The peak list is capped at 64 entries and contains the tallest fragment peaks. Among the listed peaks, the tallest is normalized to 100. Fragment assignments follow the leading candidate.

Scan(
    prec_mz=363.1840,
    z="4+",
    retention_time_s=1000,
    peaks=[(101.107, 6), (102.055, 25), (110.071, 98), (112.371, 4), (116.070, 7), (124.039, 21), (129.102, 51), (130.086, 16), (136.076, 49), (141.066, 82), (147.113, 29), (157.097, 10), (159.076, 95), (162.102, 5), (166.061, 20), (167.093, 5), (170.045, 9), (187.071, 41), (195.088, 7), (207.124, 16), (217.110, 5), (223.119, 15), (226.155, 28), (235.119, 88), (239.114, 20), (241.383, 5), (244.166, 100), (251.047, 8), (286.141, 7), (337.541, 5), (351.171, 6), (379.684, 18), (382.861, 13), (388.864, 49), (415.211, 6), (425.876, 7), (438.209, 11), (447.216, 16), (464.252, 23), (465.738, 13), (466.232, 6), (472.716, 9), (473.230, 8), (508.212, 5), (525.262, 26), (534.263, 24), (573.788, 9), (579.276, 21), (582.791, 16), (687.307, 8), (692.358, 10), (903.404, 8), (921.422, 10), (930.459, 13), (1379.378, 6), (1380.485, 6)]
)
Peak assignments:
| m/z | ion |
|---|---|
| 147.113 | y(1) +K |
| 244.166 | y(2) +P |
| 464.252 | y(4) +GY |
| 579.276 | y(5) +D |
| 692.358 | y(6) +L |
| 415.211 | y(7)(2+) +H |
| 930.459 | y(8) +T |
| 465.738 | y(8)(2+) |
| 534.263 | y(9)(2+) +H |
| 582.791 | y(10)(2+) +P |
| 388.864 | y(10)(3+) |
| 157.097 | b(2) +VG |
| 286.141 | b(3) +E |
| 379.684 | b(7)(2+) |
| 130.086 | y(1)-17 |
| 226.155 | y(2)-18 |
| 447.216 | y(4)-17 |
| 525.262 | y(9)-18(2+) |
| 573.788 | y(10)-18(2+) |
| 129.102 | a(2) |
| 159.076 | internal GE-28 |
| 187.071 | internal GE |
| 207.124 | internal PH-28 |
| 235.119 | internal PH |
| 239.114 | internal HT |
| 101.107 | immonium K |
| 102.055 | immonium E |
| 110.071 | immonium H |
| 136.076 | immonium Y |
Best match: VGEPHTHLDGYPK - high
Formula: C65H96N18O20
Theoretical neutral mass: 1448.7048 Da
Precursor error: +1.4 ppm
Share of listed intensity explained: 76%
Backbone bonds with an ion: 10 of 12
Residues the ladder does not order: V1-G2, G10-Y11

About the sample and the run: Biological source: Salmo salar. Sample conditions: material: blood serum. Proteins were cut into peptides with trypsin. The instrument in this experiment was Q Exactive; ions were fragmented by HCD.